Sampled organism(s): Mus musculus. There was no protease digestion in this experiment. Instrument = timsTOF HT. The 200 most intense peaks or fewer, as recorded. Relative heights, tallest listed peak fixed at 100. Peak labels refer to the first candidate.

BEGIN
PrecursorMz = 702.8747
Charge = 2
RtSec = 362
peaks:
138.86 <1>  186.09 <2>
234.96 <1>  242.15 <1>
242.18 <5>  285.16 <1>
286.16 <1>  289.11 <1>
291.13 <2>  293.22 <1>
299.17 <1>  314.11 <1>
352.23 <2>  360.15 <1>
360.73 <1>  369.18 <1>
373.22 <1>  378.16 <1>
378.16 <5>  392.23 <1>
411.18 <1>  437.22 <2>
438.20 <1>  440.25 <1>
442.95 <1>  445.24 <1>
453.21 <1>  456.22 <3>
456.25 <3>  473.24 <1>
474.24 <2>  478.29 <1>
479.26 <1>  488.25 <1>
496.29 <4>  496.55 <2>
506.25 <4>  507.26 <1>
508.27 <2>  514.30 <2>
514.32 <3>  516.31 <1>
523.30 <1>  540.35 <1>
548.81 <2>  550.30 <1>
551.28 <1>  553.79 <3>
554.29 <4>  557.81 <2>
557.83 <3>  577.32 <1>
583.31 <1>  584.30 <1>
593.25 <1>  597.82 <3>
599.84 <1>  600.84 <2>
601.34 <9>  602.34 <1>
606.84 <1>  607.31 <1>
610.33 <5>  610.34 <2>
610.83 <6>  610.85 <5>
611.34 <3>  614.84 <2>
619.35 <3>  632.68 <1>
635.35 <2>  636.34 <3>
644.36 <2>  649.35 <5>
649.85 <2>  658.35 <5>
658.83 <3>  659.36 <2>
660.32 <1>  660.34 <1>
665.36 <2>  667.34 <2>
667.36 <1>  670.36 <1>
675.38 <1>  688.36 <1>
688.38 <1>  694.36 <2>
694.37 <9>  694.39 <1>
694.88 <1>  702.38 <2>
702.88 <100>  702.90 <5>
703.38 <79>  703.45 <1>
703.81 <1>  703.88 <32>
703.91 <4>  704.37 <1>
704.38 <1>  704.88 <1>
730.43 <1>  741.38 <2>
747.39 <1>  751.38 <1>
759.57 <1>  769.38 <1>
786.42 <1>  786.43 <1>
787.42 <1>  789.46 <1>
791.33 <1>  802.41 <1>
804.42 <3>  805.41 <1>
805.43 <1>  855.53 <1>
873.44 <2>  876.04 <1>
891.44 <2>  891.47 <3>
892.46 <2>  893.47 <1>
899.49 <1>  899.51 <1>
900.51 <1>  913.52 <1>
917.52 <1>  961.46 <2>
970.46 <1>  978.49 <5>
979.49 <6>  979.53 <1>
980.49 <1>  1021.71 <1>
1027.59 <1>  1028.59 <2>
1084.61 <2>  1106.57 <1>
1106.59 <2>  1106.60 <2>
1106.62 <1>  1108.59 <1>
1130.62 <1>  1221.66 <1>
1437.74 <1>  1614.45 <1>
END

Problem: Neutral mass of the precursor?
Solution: Taking the proton mass 1.00728 off the m/z and then multiplying by 2 gives 1403.735 Da.

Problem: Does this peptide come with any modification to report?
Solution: The answer is no.

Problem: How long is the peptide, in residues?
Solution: It has 15 residues.

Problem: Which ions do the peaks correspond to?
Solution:
291.13  y4
378.16  y5 +S
506.25  y6 +K
619.35  y7 +L
747.39  y8 +Q
804.42  y9 +G
891.44  y10 +S
978.49  y11 +S
1106.57  y12 +K
553.79  y12 2+
610.33  y13 2+ +L
186.09  b2 +GQ
299.17  b3 +L
514.30  b5 +KS
601.34  b6 +S
658.35  b7 +G
786.42  b8 +Q
899.49  b9 +L
1027.59  b10 +K
557.81  b11 2+ +S
614.84  b13 2+ +GG
360.15  y5-H2O
488.25  y6-H2O
873.44  y10-H2O
437.22  y10-H2O 2+
961.46  y11-NH3
665.36  y14-H2O 2+
496.29  b5-H2O
583.31  b6-H2O
584.30  b6-NH3
769.38  b8-NH3
548.81  b11-H2O 2+
577.32  b12-H2O 2+
649.35  b14-H2O 2+
694.36  precursor-NH3 2+
702.88  precursor 2+
507.26  y6 isotope
554.29  y12 2+ isotope
602.34  b6 isotope
610.83  y13 2+ isotope
649.85  b14-H2O 2+ isotope
659.36  b7 isotope
703.38  precursor 2+ isotope
703.88  precursor 2+ 2nd isotope
704.38  precursor 2+ 3rd isotope
805.43  y9 isotope
979.49  y11 isotope
980.49  y11 2nd isotope

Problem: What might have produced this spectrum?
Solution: GQLKSSGQLKSGGSA (0.99)

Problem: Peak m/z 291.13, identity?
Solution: m/z 291.13, ion y4, the last 4 residues (GGSA), charge 1+.

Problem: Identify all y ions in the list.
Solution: y4, y5, y6, y7, y8, y9, y10, y11, y12 and y13.